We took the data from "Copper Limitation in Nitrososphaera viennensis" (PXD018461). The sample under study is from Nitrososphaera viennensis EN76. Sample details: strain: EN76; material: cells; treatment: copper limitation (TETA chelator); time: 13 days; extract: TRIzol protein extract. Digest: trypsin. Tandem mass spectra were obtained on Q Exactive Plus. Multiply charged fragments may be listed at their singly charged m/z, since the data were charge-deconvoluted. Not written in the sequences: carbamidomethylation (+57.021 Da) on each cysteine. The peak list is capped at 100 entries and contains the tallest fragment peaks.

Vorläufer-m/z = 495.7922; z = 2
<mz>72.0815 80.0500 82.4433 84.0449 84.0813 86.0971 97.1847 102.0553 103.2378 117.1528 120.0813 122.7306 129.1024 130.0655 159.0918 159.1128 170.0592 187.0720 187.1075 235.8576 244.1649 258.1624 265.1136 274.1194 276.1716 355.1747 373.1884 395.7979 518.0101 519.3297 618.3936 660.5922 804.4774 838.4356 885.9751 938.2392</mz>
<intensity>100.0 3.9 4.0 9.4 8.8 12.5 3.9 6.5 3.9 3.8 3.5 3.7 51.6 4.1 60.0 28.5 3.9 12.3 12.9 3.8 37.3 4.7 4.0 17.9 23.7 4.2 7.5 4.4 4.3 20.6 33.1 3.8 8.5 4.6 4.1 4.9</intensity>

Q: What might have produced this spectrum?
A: VSWVFKPK [near certain]

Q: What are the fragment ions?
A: 244.1649 y2+, 519.3297 y4+, 618.3936 y5+, 804.4774 y6+, 187.1075 b2+, 373.1884 b3+, 129.1024 y1-H2O+, 355.1747 b3-H2O+, 159.1128 a2+, 274.1194 internal SW, 276.1716 internal FK, 72.0815 immonium V, 84.0813 immonium K-NH3, 120.0813 immonium F, 159.0918 immonium W

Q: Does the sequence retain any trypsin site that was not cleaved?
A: Count: 0.

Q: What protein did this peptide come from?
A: Mannosyl-3-phosphoglycerate synthase (mngA, A0A060HDM7), residues 203 to 210.

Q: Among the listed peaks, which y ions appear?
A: y2, y4, y5 and y6.